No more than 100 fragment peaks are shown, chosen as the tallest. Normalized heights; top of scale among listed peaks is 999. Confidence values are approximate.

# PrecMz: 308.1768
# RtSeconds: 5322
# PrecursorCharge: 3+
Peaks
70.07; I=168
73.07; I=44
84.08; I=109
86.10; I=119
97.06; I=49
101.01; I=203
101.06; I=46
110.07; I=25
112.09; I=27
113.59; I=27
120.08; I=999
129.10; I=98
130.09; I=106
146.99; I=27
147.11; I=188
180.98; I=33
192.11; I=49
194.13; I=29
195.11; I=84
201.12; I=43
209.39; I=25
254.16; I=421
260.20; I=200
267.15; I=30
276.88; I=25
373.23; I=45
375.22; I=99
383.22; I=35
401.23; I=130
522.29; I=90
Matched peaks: P immonium = 70.07, K-NH3 immonium = 84.08, L/I immonium = 86.10, R-NH3 immonium = 112.09, F immonium = 120.08, y1-H2O+ = 129.10, y1-NH3+ = 130.09, y1+ = 147.11, b3-H2O++ = 192.11, b2+ = 254.16, y2+ = 260.20, a3+ = 373.23, y3+ = 375.22, b3-H2O+ = 383.22, b3+ = 401.23, y4+ = 522.29
Call: RPFFDLK
Conf.: near certain, 99%
Monoisotopic mass: 921.5072 Da; Neutral mass: 921.509 Da; Order not shown by the fragments: R1-P2

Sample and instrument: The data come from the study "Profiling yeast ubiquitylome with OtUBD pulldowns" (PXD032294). Organism: Saccharomyces cerevisiae. For digestion, trypsin was used. Analysis was carried out on Q Exactive.